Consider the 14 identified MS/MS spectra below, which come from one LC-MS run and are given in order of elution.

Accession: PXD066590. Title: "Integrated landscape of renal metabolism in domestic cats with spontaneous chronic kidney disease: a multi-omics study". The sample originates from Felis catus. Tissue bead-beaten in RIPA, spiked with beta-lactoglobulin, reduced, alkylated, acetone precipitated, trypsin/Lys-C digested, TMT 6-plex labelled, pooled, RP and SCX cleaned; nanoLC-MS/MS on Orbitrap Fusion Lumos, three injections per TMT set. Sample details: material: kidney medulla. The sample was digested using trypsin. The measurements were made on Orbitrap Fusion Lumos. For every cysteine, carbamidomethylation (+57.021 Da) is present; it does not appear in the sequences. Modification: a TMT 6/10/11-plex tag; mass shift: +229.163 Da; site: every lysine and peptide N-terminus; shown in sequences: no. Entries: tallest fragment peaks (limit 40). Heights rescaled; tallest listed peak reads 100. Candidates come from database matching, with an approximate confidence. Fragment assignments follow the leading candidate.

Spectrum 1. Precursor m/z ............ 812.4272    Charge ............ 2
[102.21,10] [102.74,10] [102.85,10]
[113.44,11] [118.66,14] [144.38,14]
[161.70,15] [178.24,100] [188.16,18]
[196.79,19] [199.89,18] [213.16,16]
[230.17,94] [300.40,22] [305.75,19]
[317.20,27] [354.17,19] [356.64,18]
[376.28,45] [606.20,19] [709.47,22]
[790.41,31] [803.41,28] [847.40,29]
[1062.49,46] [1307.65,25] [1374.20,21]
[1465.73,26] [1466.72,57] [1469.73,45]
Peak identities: {"376.28": "y1", "1307.65": "y11", "317.20": "b1", "847.40": "b8", "1062.49": "b10", "803.41": "p-H2O 2+", "230.17": "cleaved tag"}
Possible identities:
1. SGGTGGSNTNWK (strong)
PTMs: only the fixed ones | Residues whose order the peaks leave open: G2-N8, T9-N10

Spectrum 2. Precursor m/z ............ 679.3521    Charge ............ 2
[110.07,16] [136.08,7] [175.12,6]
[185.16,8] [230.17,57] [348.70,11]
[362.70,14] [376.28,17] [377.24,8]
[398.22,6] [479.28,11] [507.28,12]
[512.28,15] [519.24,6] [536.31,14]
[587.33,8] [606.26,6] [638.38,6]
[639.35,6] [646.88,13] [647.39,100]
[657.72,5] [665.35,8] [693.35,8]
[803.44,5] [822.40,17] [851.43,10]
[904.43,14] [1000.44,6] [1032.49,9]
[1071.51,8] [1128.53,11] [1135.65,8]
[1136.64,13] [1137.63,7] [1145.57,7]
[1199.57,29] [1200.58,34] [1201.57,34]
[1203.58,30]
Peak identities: {"376.28": "y1", "536.31": "y2", "665.35": "y3", "851.43": "y4", "1071.51": "y6", "507.28": "b3", "693.35": "b4", "822.40": "b5", "479.28": "a3", "136.08": "imm(Y)", "230.17": "cleaved tag"}
Possible identities:
1. GGYWECK (very strong)
PTMs: only the fixed ones | Residues whose order the peaks leave open: G2-Y3

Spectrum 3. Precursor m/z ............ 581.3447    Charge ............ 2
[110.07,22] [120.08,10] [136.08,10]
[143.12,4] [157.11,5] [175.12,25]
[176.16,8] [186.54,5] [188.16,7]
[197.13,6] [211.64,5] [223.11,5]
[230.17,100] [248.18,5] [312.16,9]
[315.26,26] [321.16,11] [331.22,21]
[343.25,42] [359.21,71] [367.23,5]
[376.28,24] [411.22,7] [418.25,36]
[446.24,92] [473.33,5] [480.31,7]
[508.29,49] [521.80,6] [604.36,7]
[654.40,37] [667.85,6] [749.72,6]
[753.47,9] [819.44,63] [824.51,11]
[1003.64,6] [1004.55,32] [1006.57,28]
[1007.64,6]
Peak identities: {"175.12": "y1", "508.29": "y4", "819.44": "y7", "343.25": "b1", "654.40": "b4", "753.47": "b5", "824.51": "b6", "157.11": "y1-H2O", "321.16": "y2-NH3", "315.26": "a1", "312.16": "internal PVD", "411.22": "internal PVDV", "136.08": "imm(Y)", "230.17": "cleaved tag"}
Possible identities:
1. LPVDVAYR (very strong)
PTMs: only the fixed ones | Residues whose order the peaks leave open: P2-D4

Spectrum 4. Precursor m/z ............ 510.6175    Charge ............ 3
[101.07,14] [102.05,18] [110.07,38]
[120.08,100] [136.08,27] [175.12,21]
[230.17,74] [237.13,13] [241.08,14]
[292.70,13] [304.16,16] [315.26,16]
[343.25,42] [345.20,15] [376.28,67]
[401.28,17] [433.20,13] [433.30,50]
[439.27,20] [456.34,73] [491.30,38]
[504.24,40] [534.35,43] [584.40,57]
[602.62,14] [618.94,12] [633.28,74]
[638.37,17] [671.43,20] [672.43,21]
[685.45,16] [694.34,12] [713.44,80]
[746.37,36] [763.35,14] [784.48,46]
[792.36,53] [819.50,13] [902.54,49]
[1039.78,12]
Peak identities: {"175.12": "y1", "304.16": "y2", "433.20": "y3", "504.24": "y4", "633.28": "y5", "746.37": "y6", "343.25": "b1", "456.34": "b2", "584.40": "b3", "713.44": "b4", "784.48": "b5", "315.26": "a1", "685.45": "a4", "101.07": "imm(Q)", "102.05": "imm(E)", "230.17": "cleaved tag"}
Possible identities:
1. LLQEALEAEER (very strong)
PTMs: only the fixed ones | Residues whose order the peaks leave open: none

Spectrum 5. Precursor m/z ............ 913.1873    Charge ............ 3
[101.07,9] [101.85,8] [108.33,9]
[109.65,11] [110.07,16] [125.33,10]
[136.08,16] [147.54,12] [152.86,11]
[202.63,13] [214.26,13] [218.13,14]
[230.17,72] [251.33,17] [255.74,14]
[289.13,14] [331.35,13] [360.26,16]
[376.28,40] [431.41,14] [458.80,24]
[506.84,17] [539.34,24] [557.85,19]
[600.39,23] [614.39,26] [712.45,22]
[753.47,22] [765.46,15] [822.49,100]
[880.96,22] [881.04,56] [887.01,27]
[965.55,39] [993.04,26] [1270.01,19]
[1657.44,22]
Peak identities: {"376.28": "y1", "539.34": "y2", "753.47": "y4", "965.55": "y6", "458.80": "b4 2+", "557.85": "b6 2+", "614.39": "b7 2+", "822.49": "b11 2+", "887.01": "b12 2+", "993.04": "b14 2+", "712.45": "b9-H2O 2+", "136.08": "imm(Y)", "230.17": "cleaved tag"}
Possible identities:
1. DLTKPTITISDEPDTLYK (strong)
PTMs: only the fixed ones | Residues whose order the peaks leave open: D1-K4, P5-T6, T8-D11, P13-D14, T15-L16

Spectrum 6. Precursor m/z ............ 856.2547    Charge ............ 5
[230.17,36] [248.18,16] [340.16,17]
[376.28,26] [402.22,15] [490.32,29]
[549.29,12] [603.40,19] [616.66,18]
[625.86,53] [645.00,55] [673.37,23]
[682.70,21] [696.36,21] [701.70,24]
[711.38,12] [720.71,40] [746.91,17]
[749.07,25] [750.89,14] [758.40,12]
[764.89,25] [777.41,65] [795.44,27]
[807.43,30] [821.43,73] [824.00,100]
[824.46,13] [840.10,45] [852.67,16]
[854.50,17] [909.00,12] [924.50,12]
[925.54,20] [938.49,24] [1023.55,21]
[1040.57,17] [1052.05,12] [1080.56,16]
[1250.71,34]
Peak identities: {"376.28": "y1", "490.32": "y2", "603.40": "y3", "854.50": "y5", "925.54": "y6", "1040.57": "y7", "1250.71": "y9", "625.86": "y9 2+", "746.91": "y12 2+", "795.44": "y13 2+", "909.00": "y16 2+", "402.22": "b2", "549.29": "b3", "696.36": "b4", "764.89": "b11 2+", "821.43": "b12 2+", "938.49": "b14 2+", "645.00": "b15 3+", "1023.55": "b16 2+", "682.70": "b16 3+", "1052.05": "b17 2+", "701.70": "b17 3+", "1080.56": "b18 2+", "720.71": "b18 3+", "758.40": "b19 3+", "777.41": "b20 3+", "840.10": "b22 3+", "340.16": "internal PGGQ", "230.17": "cleaved tag"}
Possible identities:
1. GDFFPPERPQQLPHGLGGIGMGLGPGGQPIDANHLNK (very strong)
PTMs: only the fixed ones | Residues whose order the peaks leave open: G1-D2, P5-Q11, P13-H14, L23-G24, G26-Q28, P29-I30, N33-H34

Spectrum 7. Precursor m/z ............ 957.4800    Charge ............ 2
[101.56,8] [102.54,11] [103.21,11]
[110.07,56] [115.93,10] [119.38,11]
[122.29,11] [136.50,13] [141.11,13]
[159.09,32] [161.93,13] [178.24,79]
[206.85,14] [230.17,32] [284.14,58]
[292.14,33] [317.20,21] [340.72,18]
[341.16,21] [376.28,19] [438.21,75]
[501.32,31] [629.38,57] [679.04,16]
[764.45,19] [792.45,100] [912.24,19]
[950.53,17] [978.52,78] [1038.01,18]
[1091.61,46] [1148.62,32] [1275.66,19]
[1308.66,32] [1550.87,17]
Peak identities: {"284.14": "y2", "341.16": "y3", "438.21": "y4", "317.20": "b1", "501.32": "b3", "629.38": "b4", "792.45": "b5", "978.52": "b6", "1091.61": "b7", "1308.66": "b9", "764.45": "a5", "950.53": "a6", "292.14": "internal PGH", "110.07": "imm(H)", "159.09": "imm(W)", "230.17": "cleaved tag"}
Possible identities:
1. SIAQYWLGCPAPGHQ (very strong)
PTMs: only the fixed ones | Residues whose order the peaks leave open: I2-A3, G8-C9, P10-A11, H14-Q15

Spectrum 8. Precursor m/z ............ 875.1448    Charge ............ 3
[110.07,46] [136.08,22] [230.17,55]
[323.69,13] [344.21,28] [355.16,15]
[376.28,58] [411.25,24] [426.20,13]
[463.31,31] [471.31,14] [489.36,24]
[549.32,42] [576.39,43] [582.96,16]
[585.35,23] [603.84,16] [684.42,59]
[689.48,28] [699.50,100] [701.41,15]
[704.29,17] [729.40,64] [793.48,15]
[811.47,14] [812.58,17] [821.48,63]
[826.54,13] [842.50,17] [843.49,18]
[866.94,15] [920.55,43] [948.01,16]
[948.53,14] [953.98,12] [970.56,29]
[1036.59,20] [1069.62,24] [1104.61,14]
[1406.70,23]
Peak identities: {"376.28": "y1", "463.31": "y2", "576.39": "y3", "689.48": "y4", "826.54": "y5", "948.01": "y16 2+", "471.31": "b2", "729.40": "b4", "1036.59": "b7", "701.41": "a4", "110.07": "imm(H)", "230.17": "cleaved tag"}
Possible identities:
1. QLEEPPLISCAGSADHLLSK (strong)
PTMs: only the fixed ones | Residues whose order the peaks leave open: Q1-L2, P5-L7, I8-D15

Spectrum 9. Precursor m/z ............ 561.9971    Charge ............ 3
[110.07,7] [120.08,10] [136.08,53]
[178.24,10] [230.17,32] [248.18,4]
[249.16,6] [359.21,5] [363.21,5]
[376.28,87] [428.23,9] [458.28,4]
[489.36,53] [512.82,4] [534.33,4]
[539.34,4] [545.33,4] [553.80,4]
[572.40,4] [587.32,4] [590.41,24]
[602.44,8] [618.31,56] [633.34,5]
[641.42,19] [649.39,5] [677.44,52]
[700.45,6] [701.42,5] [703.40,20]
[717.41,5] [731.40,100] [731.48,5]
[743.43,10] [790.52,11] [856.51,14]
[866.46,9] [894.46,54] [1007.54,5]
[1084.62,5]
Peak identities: {"376.28": "y1", "489.36": "y2", "590.41": "y3", "677.44": "y4", "790.52": "y5", "359.21": "b1", "618.31": "b4", "731.40": "b5", "894.46": "b6", "1007.54": "b7", "572.40": "y3-H2O", "703.40": "a5", "866.46": "a6", "136.08": "imm(Y)", "230.17": "cleaved tag"}
Possible identities:
1. EAMGIYISTLK (very strong)
PTMs: only the fixed ones | Residues whose order the peaks leave open: A2-G4

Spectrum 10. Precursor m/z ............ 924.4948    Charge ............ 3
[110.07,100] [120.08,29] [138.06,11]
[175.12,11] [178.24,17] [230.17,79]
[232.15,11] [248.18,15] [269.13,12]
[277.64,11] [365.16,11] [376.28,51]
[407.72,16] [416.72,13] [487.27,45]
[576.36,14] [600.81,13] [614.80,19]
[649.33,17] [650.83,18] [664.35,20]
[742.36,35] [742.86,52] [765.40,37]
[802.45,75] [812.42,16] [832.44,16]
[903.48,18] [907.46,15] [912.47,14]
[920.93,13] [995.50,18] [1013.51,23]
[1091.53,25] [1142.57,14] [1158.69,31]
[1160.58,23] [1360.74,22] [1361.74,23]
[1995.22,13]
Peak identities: {"175.12": "y1", "1158.69": "y12", "487.27": "b3", "832.44": "b6", "903.48": "b7", "1091.53": "b9", "614.80": "b10 2+", "110.07": "imm(H)", "120.08": "imm(F)", "230.17": "cleaved tag"}
Possible identities:
1. AADPTFAMGHAISNGLVLIGTGSSVR (strong)
PTMs: only the fixed ones | Residues whose order the peaks leave open: A1-D3, P4-F6, M8-G9, A11-N14, G15-V25

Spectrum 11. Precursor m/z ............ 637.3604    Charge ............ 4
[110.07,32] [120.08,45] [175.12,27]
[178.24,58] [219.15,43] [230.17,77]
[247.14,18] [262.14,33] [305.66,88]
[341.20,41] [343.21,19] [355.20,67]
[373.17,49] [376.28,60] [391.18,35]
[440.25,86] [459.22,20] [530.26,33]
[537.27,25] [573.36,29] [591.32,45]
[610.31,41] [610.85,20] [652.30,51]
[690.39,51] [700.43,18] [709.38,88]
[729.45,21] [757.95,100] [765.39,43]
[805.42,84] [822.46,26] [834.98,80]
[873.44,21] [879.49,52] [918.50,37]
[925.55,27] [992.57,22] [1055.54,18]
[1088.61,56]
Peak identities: {"175.12": "y1", "537.27": "y4", "652.30": "y5", "765.39": "y6", "700.43": "b9 2+", "757.95": "b10 2+", "834.98": "b12 2+", "120.08": "imm(F)", "230.17": "cleaved tag"}
Possible identities:
1. AVLTVVKDDDPGILDQFSR (strong)
PTMs: only the fixed ones | Residues whose order the peaks leave open: A1-D9, P11-G12, Q16-S18

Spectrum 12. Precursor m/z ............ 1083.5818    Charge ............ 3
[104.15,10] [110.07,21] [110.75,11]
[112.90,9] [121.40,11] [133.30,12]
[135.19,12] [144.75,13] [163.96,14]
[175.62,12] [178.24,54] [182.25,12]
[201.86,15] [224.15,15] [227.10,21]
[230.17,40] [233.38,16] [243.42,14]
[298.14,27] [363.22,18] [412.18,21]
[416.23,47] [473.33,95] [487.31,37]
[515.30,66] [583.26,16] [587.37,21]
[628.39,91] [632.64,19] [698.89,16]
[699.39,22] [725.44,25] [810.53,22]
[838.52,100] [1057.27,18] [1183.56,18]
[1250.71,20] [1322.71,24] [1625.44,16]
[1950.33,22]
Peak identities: {"473.33": "y2", "587.37": "y3", "416.23": "b2", "515.30": "b3", "628.39": "b4", "725.44": "b5", "838.52": "b6", "487.31": "a3", "810.53": "a6", "227.10": "internal PE", "298.14": "internal PEA", "110.07": "imm(H)", "230.17": "cleaved tag"}
Possible identities:
1. GEVLPLPEANFPSFSLPDHSNALNPK (strong)
PTMs: only the fixed ones | Residues whose order the peaks leave open: G1-E2, P7-L23, P25-K26

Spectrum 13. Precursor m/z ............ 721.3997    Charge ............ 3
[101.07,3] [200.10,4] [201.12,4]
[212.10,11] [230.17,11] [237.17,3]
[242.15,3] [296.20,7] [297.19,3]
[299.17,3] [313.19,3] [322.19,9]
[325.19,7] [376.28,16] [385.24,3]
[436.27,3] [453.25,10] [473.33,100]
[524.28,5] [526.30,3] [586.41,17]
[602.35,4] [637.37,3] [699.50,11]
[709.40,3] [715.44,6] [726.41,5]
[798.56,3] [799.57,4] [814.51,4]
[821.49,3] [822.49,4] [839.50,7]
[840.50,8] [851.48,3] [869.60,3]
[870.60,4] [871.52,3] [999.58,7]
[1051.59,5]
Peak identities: {"322.19": "y2", "602.35": "b3", "715.44": "b4", "814.51": "b5", "871.52": "b6", "999.58": "b8", "230.17": "cleaved tag"}
Possible identities:
1. VICLVGAGISTSAGIPDFR (strong)
PTMs: only the fixed ones | Residues whose order the peaks leave open: V1-C3, A7-G8, I9-D17, F18-R19

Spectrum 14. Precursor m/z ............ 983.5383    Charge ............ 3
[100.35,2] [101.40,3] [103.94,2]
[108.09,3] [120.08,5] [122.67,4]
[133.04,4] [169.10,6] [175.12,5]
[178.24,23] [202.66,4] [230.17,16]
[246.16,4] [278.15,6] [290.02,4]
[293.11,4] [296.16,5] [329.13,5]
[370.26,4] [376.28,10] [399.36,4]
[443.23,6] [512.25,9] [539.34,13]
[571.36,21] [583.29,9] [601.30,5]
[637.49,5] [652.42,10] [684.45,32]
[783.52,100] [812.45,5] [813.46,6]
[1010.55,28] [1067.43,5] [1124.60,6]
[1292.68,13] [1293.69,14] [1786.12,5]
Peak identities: {"376.28": "y1", "539.34": "y2", "652.42": "y3", "812.45": "y4", "1010.55": "y6", "1124.60": "y7", "1292.68": "y9", "571.36": "b3", "684.45": "b4", "783.52": "b5", "169.10": "internal PA", "278.15": "internal PPT-H2O", "296.16": "internal PPT", "329.13": "internal CPA", "443.23": "internal PPTF", "601.30": "internal PPTFSA", "120.08": "imm(F)", "133.04": "imm(C(cam))", "230.17": "cleaved tag", "1293.69": "y9 isotope"}
Possible identities:
1. ILDIVPPTFSALCPANPTCIYK (strong)
PTMs: only the fixed ones | Residues whose order the peaks leave open: I1-D3, P6-C13, P14-A15, P17-T18